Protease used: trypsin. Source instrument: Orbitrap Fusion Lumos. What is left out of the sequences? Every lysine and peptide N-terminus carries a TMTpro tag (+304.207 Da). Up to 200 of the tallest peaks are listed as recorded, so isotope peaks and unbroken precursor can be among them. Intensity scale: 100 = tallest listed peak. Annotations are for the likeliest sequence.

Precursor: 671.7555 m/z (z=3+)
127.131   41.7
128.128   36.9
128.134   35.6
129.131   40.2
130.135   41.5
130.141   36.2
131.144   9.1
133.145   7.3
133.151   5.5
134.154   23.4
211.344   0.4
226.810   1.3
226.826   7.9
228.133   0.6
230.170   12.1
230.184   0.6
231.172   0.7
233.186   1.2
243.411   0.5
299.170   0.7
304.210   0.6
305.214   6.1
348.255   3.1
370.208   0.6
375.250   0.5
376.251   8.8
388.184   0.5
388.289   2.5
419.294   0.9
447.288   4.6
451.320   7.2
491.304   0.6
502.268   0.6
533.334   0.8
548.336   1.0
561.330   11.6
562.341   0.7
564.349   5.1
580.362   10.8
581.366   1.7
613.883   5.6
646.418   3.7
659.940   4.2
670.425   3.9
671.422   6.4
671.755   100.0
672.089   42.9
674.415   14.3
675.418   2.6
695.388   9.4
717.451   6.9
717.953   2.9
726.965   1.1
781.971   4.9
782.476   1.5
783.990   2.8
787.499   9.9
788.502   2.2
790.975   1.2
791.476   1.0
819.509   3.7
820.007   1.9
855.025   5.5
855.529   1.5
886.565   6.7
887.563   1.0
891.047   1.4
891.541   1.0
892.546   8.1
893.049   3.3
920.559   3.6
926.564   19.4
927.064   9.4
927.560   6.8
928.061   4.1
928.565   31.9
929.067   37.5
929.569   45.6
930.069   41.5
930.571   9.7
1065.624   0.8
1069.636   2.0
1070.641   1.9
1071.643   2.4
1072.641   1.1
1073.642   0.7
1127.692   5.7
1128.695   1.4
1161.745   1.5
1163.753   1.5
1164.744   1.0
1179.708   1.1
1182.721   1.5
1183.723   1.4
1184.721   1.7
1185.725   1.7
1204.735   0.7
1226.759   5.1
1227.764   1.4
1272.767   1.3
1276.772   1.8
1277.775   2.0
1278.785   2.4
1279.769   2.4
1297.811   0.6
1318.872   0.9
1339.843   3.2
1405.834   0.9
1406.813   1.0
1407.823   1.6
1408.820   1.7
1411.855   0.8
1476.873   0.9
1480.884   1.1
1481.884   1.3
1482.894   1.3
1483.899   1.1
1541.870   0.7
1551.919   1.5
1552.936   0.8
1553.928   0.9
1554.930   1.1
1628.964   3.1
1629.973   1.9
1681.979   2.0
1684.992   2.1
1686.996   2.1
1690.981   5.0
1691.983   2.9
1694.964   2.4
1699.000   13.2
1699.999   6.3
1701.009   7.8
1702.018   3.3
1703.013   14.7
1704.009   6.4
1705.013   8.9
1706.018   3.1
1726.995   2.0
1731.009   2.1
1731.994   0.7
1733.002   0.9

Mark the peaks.
127.131 reporter, 128.128 reporter, 128.134 reporter, 129.131 reporter, 130.135 reporter, 130.141 reporter, 131.144 reporter, 133.145 reporter, 133.151 reporter, 134.154 reporter, 299.170 int(ANI), 305.214 intact tag, 348.255 a1, 376.251 b1, 419.294 a2, 447.288 b2, 451.320 y1, 533.334 a3, 561.330 b3, 564.349 y4++, 580.362 y2, 581.366 y2 iso1, 613.883 y5++, 646.418 a4, 659.940 b7++, 671.755 prec+++, 672.089 prec+++ iso1, 674.415 b4, 675.418 b4 iso1, 695.388 y3, 717.451 b8++, 717.953 b8++ iso1, 726.965 y7++, 781.971 b9++, 782.476 b9++ iso1, 783.990 y8++, 787.499 b5, 788.502 b5 iso1, 819.509 y9++, 820.007 y9++ iso1, 886.565 b6, 887.563 b6 iso1, 1127.692 y4, 1128.695 y4 iso1, 1226.759 y5, 1227.764 y5 iso1, 1318.872 b7, 1339.843 y6

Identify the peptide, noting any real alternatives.
  AANIIVKDEK | very high

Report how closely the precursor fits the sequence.
The error is -0.2 ppm, given a calculated m/z of 671.7557.

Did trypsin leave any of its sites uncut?
1 found, after K7.

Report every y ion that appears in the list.
y1, y2, y3, y4, y5, y6, y7, y8 and y9.